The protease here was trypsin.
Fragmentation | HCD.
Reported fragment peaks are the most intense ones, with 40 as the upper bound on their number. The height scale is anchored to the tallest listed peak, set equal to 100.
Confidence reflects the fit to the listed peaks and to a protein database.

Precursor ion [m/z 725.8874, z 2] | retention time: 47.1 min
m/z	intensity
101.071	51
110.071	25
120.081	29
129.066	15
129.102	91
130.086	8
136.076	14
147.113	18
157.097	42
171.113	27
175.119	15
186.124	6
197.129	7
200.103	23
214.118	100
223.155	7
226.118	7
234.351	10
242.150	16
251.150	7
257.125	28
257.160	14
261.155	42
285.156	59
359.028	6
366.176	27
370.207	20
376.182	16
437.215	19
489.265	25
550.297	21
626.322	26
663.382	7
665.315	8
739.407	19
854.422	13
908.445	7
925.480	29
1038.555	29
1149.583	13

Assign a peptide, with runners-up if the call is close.
1) [Carbamyl]-LGAQLADLHLDNK | 0.99

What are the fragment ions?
{"imm(Q)": 101.071, "imm(H)": 110.071, "internal-GA": 129.066, "a1+": 129.102, "y1-NH3+": 130.086, "y1+": 147.113, "b1+": 157.097, "a2+": 186.124, "internal-AQ": 200.103, "b2+": 214.118, "internal-LH-CO": 223.155, "internal-QL": 242.150, "internal-LH": 251.150, "internal-GAQ": 257.125, "a3+": 257.160, "y2+": 261.155, "b3+": 285.156, "internal-DLH": 366.176, "y6++": 370.207, "y3+": 376.182, "internal-ADLH": 437.215, "y4+": 489.265, "y5+": 626.322, "y6+": 739.407, "y8-NH3+": 908.445, "y8+": 925.480, "y9+": 1038.555, "y10-NH3+": 1149.583}

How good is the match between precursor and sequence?
The theoretical value, m/z 725.8861, yields a relative error of +1.8 ppm.

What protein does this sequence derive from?
Ketosamine-3-kinase (FN3KRP, Q9HA64), residues 103 to 115.

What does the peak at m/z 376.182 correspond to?
Assignment for m/z 376.182: y3+, i.e. the last 3 residues (DNK), charge 1+.